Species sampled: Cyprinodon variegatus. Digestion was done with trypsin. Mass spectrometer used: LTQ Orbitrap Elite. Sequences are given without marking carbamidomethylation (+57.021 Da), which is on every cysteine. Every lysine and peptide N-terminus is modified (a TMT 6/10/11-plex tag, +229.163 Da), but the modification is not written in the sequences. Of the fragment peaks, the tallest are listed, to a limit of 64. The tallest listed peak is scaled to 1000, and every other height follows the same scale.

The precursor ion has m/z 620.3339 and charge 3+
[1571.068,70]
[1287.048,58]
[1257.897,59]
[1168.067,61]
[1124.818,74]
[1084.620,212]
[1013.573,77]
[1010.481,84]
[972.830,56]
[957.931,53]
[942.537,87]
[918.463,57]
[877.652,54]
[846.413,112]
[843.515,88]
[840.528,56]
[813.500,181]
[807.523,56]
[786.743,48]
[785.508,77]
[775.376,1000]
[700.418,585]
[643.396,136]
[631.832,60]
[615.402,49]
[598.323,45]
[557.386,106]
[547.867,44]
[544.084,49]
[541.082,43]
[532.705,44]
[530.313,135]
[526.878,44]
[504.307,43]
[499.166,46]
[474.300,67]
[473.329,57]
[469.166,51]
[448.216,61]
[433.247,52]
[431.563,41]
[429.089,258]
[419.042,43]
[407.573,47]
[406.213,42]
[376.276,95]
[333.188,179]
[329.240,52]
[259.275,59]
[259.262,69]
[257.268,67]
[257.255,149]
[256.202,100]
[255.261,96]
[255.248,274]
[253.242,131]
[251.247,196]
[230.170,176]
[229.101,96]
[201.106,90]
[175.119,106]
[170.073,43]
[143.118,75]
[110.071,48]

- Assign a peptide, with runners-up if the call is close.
  VGSGLGLEAAPMVDSAR
Confidence: 99%

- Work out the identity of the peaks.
  y(7) = 775.38; b(6) = 700.42; b(10) = 1084.62; b(7) = 813.50; y(3) = 333.19; intact tag = 230.17; b(5) = 643.40; b(4) = 530.31; y(8) = 846.41; y(1) = 175.12; PM internal = 229.10; PM-CO internal = 201.11; b(8) = 942.54; b(9) = 1013.57; a(7) = 785.51; y(4) = 448.22; b(1) = 329.24; a(5) = 615.40

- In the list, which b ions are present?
  b1, b4, b5, b6, b7, b8, b9 and b10.

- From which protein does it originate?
  Apolipoprotein A-II (A0A3Q2DAA4), residues 123 to 139.